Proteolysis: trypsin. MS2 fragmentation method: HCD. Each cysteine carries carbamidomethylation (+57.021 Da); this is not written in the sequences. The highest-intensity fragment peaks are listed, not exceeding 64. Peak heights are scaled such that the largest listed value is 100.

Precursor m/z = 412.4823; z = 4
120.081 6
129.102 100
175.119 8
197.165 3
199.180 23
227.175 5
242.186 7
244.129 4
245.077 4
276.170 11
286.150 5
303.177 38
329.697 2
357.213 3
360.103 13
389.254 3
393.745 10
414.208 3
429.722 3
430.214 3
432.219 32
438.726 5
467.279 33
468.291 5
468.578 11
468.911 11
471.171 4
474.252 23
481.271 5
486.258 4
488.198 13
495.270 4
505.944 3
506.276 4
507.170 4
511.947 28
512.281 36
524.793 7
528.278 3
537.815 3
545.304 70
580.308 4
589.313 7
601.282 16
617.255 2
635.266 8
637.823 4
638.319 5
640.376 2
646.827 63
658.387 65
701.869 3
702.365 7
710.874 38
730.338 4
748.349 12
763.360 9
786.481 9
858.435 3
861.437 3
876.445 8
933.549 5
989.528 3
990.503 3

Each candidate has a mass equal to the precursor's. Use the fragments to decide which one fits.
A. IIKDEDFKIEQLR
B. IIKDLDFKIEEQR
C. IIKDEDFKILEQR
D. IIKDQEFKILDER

C
The b and y ion matches total 18 for A, 9 for B, 20 for C and 7 for D.

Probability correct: 99%
Ion assignments:
- y1 +R, 175.12
- y2 +Q, 303.18
- y3 +E, 432.22
- y4 +L, 545.30
- y5 +I, 658.39
- y5++, 329.70
- y6 +K, 786.48
- y6++, 393.75
- y7 +F, 933.55
- y7++, 467.28
- y8++ +D, 524.79
- y9++ +E, 589.31
- y10++ +D, 646.83
- y11++ +K, 710.87
- y11+++, 474.25
- y12+++ +I, 511.95
- b2 +II, 227.18
- b7, 861.44
- b8 +K, 989.53
- b8++, 495.27
- y2-NH3, 286.15
- y3-H2O, 414.21
- y4-NH3, 528.28
- y5-H2O, 640.38
- y9-H2O++, 580.31
- y10-H2O++, 637.82
- y10-NH3++, 638.32
- y11-H2O++, 701.87
- y11-NH3++, 702.37
- b8-H2O++, 486.26
- a2, 199.18
- int. IK, 242.19
- int. KD, 244.13
- int. DE, 245.08
- int. FK, 276.17
- int. IKD, 357.21
- int. DED, 360.10
- int. FKI, 389.25
- int. KDED, 488.20
- int. DEDF, 507.17
- Imm-F, 120.08
- y12+++ 13C, 512.28